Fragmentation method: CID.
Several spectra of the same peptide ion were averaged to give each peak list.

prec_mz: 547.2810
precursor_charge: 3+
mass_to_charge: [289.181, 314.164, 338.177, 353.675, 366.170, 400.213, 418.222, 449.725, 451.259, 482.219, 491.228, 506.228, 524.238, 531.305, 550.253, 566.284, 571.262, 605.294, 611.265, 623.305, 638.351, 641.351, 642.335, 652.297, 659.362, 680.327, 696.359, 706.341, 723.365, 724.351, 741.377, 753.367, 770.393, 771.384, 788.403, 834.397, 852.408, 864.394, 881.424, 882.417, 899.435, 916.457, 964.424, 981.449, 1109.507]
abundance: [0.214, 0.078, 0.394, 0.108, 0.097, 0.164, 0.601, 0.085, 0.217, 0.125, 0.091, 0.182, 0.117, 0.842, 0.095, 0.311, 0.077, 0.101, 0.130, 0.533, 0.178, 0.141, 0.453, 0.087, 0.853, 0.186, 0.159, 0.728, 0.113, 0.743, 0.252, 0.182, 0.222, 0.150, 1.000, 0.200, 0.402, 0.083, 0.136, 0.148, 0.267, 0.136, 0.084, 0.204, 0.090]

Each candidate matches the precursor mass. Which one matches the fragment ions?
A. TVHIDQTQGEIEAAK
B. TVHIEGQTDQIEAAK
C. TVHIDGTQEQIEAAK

It's C: TVHIDGTQEQIEAAK. Ion types: b and y; matched: 7 for A, 9 for B and 15 for C.

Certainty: almost certain
Labelled peaks: 289.181 (y3) | 418.222 (y4) | 531.305 (y5) | 659.362 (y6) | 788.403 (y7) | 916.457 (y8) | 338.177 (b3) | 451.259 (b4) | 566.284 (b5) | 623.305 (b6) | 724.351 (b7) | 852.408 (b8) | 981.449 (b9) | 491.228 (b9++) | 1109.507 (b10) | 400.213 (y4-H2O) | 641.351 (y6-H2O) | 642.335 (y6-NH3) | 770.393 (y7-H2O) | 899.435 (y8-NH3) | 449.725 (y8-H2O++) | 605.294 (b6-H2O) | 706.341 (b7-H2O) | 353.675 (b7-H2O++) | 834.397 (b8-H2O) | 964.424 (b9-NH3) | 482.219 (b9-H2O++) | 696.359 (a7) | 314.164 (int. IEA) | 366.170 (int. HID) | 771.384 (y7-H2O iso1)